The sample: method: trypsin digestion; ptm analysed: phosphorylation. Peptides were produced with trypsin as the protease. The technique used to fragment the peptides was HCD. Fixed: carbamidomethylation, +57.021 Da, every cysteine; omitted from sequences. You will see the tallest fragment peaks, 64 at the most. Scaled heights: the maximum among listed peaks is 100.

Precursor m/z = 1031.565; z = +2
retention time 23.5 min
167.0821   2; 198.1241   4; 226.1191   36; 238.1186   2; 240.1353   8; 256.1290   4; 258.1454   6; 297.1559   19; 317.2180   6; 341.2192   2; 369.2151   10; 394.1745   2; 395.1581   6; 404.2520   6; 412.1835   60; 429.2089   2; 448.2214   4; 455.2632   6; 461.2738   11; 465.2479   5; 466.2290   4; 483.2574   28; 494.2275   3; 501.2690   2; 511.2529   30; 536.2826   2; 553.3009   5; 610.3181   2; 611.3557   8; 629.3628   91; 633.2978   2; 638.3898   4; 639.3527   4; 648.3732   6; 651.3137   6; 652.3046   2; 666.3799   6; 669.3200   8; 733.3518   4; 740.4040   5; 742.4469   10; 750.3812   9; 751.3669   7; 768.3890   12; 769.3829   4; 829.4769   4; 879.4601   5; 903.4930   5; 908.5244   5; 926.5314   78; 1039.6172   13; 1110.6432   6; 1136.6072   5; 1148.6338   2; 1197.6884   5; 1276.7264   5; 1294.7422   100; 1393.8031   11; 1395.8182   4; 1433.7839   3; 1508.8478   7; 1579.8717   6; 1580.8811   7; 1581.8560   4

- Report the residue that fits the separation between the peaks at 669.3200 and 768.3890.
  Delta = 99.0690; match: valine (V) (residue mass 99.0684).

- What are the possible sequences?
  EKPQAN(+0.98)VPSALPSLPAGSGLK 99%

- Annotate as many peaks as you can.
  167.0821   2 none; 198.1241   4 int. PQ-CO; 226.1191   36 int. PQ; 238.1186   2 int. PSA-H2O; 240.1353   8 b2-H2O; 256.1290   4 int. PSA; 258.1454   6 b2; 297.1559   19 int. PQA; 317.2180   6 y3; 341.2192   2 none; 369.2151   10 int. PSAL; 394.1745   2 none; 395.1581   6 none; 404.2520   6 y4; 412.1835   60 int. PQAN(+0.98); 429.2089   2 none; 448.2214   4 none; 455.2632   6 y10-NH3(2+); 461.2738   11 y5; 465.2479   5 b4-H2O; 466.2290   4 b4-NH3; 483.2574   28 b4; 494.2275   3 none; 501.2690   2 none; 511.2529   30 int. PQAN(+0.98)V; 536.2826   2 b5-H2O; 553.3009   5 int. PSALPS; 610.3181   2 none; 611.3557   8 y7-H2O; 629.3628   91 y7; 633.2978   2 none; 638.3898   4 none; 639.3527   4 y14-NH3(2+); 648.3732   6 none; 651.3137   6 b6-H2O; 652.3046   2 b6-NH3; 666.3799   6 none; 669.3200   8 b6; 733.3518   4 none; 740.4040   5 none; 742.4469   10 y8; 750.3812   9 b7-H2O; 751.3669   7 b7-NH3; 768.3890   12 b7; 769.3829   4 none; 829.4769   4 y9; 879.4601   5 none; 903.4930   5 none; 908.5244   5 y10-H2O; 926.5314   78 y10; 1039.6172   13 y11; 1110.6432   6 y12; 1136.6072   5 b11; 1148.6338   2 none; 1197.6884   5 y13; 1276.7264   5 y14-H2O; 1294.7422   100 y14; 1393.8031   11 y15; 1395.8182   4 none; 1433.7839   3 b14; 1508.8478   7 y16; 1579.8717   6 y17; 1580.8811   7 y17 iso1; 1581.8560   4 none

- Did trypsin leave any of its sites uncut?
  None.

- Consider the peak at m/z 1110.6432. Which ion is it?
  The ion y12 accounts for m/z 1110.6432: the last 12 residues (ALPSLPAGSGLK), charge 1+.